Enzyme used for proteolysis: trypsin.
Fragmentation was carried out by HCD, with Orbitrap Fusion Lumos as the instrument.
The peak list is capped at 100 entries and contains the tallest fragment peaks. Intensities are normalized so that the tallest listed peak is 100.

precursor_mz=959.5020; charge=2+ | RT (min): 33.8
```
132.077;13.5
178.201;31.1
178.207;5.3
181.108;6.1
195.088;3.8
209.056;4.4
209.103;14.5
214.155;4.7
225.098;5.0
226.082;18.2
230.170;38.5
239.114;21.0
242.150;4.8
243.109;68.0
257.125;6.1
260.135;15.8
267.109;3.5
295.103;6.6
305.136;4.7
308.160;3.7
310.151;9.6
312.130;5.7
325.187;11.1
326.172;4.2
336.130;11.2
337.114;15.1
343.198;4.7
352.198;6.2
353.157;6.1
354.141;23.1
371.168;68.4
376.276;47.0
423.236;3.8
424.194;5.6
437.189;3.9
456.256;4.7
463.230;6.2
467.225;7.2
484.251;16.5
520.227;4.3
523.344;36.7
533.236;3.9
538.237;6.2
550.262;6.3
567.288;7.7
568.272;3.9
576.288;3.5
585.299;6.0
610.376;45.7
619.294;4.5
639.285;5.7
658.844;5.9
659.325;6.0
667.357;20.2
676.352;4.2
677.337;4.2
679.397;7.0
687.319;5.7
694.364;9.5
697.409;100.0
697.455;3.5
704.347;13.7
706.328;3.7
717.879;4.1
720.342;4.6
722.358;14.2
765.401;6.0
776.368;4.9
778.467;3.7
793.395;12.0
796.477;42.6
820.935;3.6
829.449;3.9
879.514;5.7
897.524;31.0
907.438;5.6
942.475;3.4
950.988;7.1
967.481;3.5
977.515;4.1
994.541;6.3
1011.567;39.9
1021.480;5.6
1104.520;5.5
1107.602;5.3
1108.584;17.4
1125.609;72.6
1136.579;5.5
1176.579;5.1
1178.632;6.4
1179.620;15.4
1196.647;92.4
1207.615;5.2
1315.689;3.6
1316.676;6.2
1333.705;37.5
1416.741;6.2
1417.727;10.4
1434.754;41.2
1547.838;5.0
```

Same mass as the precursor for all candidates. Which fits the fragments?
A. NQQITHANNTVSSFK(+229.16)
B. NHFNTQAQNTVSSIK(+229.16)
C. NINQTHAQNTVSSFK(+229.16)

Chosen: A (NQQITHANNTVSSFK(+229.16)). In terms of matched b and y ions, the counts are 22 for A, 1 for B and 9 for C.

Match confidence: 99%
Fragment assignments: {"int. HA-CO": 181.11, "int. HA": 209.10, "int. QI-CO": 214.16, "b2-H2O": 225.10, "b2-NH3": 226.08, "tag ion": 230.17, "int. TH": 239.11, "int. QI": 242.15, "b2": 243.11, "int. QQ": 257.13, "int. THA": 310.15, "int. QIT-H2O": 325.19, "int. QIT": 343.20, "int. ITH": 352.20, "b3-H2O": 353.16, "b3-NH3": 354.14, "b3": 371.17, "y1": 376.28, "int. ITHA": 423.24, "int. THAN": 424.19, "int. HANN": 437.19, "a4": 456.26, "b4-NH3": 467.23, "b4": 484.25, "y2": 523.34, "b5-H2O": 567.29, "b5-NH3": 568.27, "b5": 585.30, "y3": 610.38, "y10-NH3²⁺": 658.84, "y10²⁺": 667.36, "y4-H2O": 679.40, "a6": 694.36, "y4": 697.41, "b6-H2O": 704.35, "y11²⁺": 717.88, "b6": 722.36, "a7": 765.40, "b7-NH3": 776.37, "y5-H2O": 778.47, "b7": 793.40, "y5": 796.48, "y13-H2O²⁺": 829.45, "y6-H2O": 879.51, "y6": 897.52, "b8": 907.44, "p-NH3²⁺": 950.99, "y7-NH3": 994.54, "y7": 1011.57, "b9": 1021.48, "b10-H2O": 1104.52, "y8-H2O": 1107.60, "y8-NH3": 1108.58, "y8": 1125.61, "y9-H2O": 1178.63, "y9-NH3": 1179.62, "y9": 1196.65, "y10-H2O": 1315.69, "y10-NH3": 1316.68, "y10": 1333.71, "y11-H2O": 1416.74, "y11-NH3": 1417.73, "y11": 1434.75, "y12": 1547.84}